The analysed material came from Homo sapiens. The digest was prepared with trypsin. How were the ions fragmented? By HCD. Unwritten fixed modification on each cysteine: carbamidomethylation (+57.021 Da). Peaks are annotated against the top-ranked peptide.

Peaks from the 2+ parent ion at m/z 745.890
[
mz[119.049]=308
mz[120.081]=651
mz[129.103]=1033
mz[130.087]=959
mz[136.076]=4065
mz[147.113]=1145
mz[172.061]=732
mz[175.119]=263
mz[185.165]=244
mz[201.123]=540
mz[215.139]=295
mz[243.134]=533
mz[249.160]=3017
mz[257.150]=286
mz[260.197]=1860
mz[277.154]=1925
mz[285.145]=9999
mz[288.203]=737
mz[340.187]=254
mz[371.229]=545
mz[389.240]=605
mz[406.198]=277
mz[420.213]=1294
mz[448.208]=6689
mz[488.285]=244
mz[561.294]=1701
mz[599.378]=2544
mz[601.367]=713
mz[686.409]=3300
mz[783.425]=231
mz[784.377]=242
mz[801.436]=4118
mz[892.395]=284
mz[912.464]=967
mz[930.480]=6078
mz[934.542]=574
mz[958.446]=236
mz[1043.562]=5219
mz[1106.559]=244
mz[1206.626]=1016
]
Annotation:
- y(1), 147.113
- y(2), 260.197
- y(3), 389.240
- y(5), 599.378
- y(6), 686.409
- y(7), 801.436
- y(8), 930.480
- y(9), 1043.562
- y(10), 1206.626
- b(1), 172.061
- b(2), 285.145
- b(3), 448.208
- b(4), 561.294
- b(7), 892.395
- y(1)-H2O, 129.103
- y(1)-NH3, 130.087
- y(3)-H2O, 371.229
- y(7)-H2O, 783.425
- y(8)-H2O, 912.464
- a(2), 257.150
- a(3), 420.213
- int LE-CO, 215.139
- int LE, 243.134
- int LY-CO, 249.160
- int LY, 277.154
- int PLE, 340.187
- int YLE, 406.198
- imm. Y, 136.076
Suggested sequence: (+42.01)-ELYLEDSPLELK
Est. probability: 90%
Other possibilities: none close
Mods: acetylation on the N-terminus
Chemical formula: C68H107N13O24
Calculated monoisotopic mass: 1489.7552 Da
Explained intensity: 92%
Bond coverage: 10 of 11
Species: Homo sapiens
Precursor neutral mass: 1489.765 Da
Residues whose order the peaks leave open: P8-L9